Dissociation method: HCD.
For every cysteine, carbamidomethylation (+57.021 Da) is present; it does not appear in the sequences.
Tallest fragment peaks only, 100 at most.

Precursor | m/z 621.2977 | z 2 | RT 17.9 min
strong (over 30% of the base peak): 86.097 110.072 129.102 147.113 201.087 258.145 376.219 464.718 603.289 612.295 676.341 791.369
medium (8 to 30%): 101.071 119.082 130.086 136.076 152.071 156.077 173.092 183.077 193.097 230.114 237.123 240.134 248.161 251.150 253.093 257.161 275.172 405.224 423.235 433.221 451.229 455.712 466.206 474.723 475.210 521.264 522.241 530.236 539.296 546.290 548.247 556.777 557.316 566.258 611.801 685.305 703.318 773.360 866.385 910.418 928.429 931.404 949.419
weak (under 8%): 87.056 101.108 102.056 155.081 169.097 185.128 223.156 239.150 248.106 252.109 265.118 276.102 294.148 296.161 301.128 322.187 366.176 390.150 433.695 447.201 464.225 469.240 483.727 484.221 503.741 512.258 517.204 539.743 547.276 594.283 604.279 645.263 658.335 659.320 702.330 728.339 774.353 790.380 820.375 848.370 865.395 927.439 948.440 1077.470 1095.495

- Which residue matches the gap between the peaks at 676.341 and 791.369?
  A difference of 115.028 is observed; it matches asparagine (N) with deamidation, residue mass 115.027.

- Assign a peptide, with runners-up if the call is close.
  EALHN[Deamidated]HYTQK (99%)

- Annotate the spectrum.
  86.097 = Imm-L/I, 101.071 = Imm-Q, 101.108 = Imm-K, 102.056 = a1, 110.072 = Imm-H, 129.102 = y1-H2O, 130.086 = y1-NH3, 136.076 = Imm-Y, 147.113 = y1, 173.092 = a2, 183.077 = b2-H2O, 185.128 = internal AL, 201.087 = b2, 223.156 = internal LH-CO, 230.114 = internal TQ, 237.123 = internal YT-CO, 251.150 = internal LH, 253.093 = internal HN[Deamidated], 257.161 = y2-H2O, 258.145 = y2-NH3, 265.118 = internal YT, 275.172 = y2, 296.161 = b3-H2O, 301.128 = internal HY, 322.187 = internal ALH, 366.176 = internal LHN[Deamidated], 376.219 = y3, 390.150 = internal HN[Deamidated]H, 423.235 = a4, 433.221 = b4-H2O, 433.695 = b7^2+, 451.229 = b4, 455.712 = y7-H2O^2+, 464.718 = y7^2+, 475.210 = b8-H2O^2+, 484.221 = b8^2+, 512.258 = y8-H2O^2+, 517.204 = internal N[Deamidated]HYT, 521.264 = y8^2+, 530.236 = internal HYTQ, 548.247 = b9^2+, 556.777 = y9^2+, 566.258 = b5, 612.295 = prec-H2O^2+, 658.335 = y5-H2O, 659.320 = y5-NH3, 676.341 = y5, 685.305 = b6-H2O, 703.318 = b6, 773.360 = y6-H2O, 791.369 = y6, 848.370 = b7-H2O, 866.385 = b7, 910.418 = y7-H2O, 928.429 = y7, 949.419 = b8-H2O, 1077.470 = b9-H2O, 1095.495 = b9

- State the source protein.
  Immunoglobulin gamma-1 heavy chain (P0DOX5), residues 432 to 441; number of other genes with the same peptide: 3.

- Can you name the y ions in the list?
  y1, y2, y3, y5, y6, y7, y8 and y9.

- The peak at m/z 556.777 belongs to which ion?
  m/z 556.777 is identified as y9^2+, representing the last 9 residues (ALHNHYTQK), charge 2+.

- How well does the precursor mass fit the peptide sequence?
  Error in ppm: -2.3 (calculated m/z 621.2991).